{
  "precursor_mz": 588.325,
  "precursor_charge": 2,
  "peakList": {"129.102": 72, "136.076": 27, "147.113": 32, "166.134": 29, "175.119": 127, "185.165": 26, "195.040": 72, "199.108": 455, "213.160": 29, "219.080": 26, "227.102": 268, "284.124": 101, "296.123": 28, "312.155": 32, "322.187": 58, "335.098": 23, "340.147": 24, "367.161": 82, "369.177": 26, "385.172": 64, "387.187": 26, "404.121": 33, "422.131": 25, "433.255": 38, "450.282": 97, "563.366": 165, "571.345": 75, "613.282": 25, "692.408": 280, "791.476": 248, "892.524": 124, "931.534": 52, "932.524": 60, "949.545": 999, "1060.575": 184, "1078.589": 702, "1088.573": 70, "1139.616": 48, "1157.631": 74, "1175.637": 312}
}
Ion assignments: 175.12 is y1+; 322.19 is y2+; 450.28 is y3+; 563.37 is y4+; 692.41 is y5+; 791.48 is y6+; 892.52 is y7+; 949.55 is y8+; 1078.59 is y9+; 227.10 is b2+; 284.12 is b3+; 385.17 is b4+; 613.28 is b6+; 433.26 is y3-NH3+; 931.53 is y8-H2O+; 932.52 is y8-NH3+; 1060.58 is y9-H2O+; 367.16 is b4-H2O+; 199.11 is a2+; 1175.64 is precursor+; 387.19 is EGTV internal
Peptide matches:
* PEGTVEIKFR	0.99
Mods: none | Molecular formula: C53H86N14O16 | Theoretical neutral mass: 1174.6346 Da | Matched intensity: 85% | Bonds covered: 9 of 9 | Precursor neutral mass: 1174.635 Da | Specificity: one end was not made by the enzyme | Residues whose order the peaks leave open: none

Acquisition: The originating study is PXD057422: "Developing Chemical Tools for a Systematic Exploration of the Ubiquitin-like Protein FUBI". The sample derives from Homo sapiens. The peptides result from digestion with trypsin. The peptides were measured on Orbitrap Exploris 480. Processing: isotope clusters collapsed and converted to charge 1; other peaks left as measured.